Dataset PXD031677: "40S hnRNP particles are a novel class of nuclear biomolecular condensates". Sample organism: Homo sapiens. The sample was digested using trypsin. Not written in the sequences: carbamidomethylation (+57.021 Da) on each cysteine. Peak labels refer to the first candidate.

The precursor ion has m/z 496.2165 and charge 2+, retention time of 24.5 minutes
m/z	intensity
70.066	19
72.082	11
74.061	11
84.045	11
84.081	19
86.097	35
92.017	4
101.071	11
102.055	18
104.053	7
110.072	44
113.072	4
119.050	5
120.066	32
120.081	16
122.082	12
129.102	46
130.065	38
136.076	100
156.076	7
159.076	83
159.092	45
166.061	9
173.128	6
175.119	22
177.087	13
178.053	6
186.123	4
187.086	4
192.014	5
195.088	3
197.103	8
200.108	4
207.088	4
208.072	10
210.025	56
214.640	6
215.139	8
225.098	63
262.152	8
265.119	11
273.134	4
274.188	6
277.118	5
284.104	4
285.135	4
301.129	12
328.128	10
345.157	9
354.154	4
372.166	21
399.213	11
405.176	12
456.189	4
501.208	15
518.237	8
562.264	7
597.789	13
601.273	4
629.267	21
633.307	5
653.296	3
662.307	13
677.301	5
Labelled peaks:
120.066	y1
177.087	y2
225.098	b2
372.166	b3
501.208	b4
629.267	b5
102.055	y1-H2O
159.076	y2-H2O
345.157	y3-H2O
207.088	b2-H2O
354.154	b3-H2O
197.103	a2
601.273	a5
405.176	internal-FEQ
74.061	Imm-T
84.045	Imm-E-H2O
101.071	Imm-Q
110.072	Imm-H
120.081	Imm-F
159.092	Imm-W
Rank 1: SHFEQWGT (confidence 99%)
PTMs: none
Elemental formula: C45H58N12O14
Calculated mass: 990.4195 Da
Precursor mass error: -1.1 ppm
Bonds covered: 6 of 7
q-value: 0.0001
Measured neutral mass: 990.418 Da
Peptide ends: one end was not made by the enzyme
Order not shown by the fragments: S1-H2